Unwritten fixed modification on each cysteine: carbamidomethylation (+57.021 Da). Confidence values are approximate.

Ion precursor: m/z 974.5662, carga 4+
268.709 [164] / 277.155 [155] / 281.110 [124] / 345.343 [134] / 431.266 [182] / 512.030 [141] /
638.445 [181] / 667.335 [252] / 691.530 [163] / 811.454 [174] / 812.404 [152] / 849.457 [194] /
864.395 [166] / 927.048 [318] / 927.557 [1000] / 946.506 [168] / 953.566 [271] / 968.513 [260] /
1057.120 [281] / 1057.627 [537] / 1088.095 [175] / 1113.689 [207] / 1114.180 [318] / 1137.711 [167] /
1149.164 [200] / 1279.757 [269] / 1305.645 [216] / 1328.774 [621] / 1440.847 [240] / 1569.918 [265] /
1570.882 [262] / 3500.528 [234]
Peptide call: IYYNISITALSVFIALFIGLIELFQVVSEKLHLK
Match confidence: strong, 90%
Modified residues: none; Error: +1.1 ppm; Protein: High-affinity nickel-transport protein NixA (nixA, Q48262); Taxon: Helicobacter pylori; Precursor neutral mass: 3894.236 Da; Residues the ladder does not order: I1-Y2, Y3-I5, S6-T8, A9-S11, V12-I14, F17-I18, G19-I21, L23-V26, V27-E29, K30-K34
Peak labels:
mz,ion
1328.774,y23^2
1057.627,y18^2 M+1
927.048,y16^2
1057.120,y18^2
953.566,y8
1569.918,y13
968.513,b8
667.335,b5
1440.847,y12
1113.689,y19^2
1149.164,y20^2
849.457,b7-H2O
431.266,int VFIA
638.445,y5
277.155,b2

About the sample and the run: Conditions of this sample: organism: Helicobacter pylori. Proteolysis was carried out with trypsin.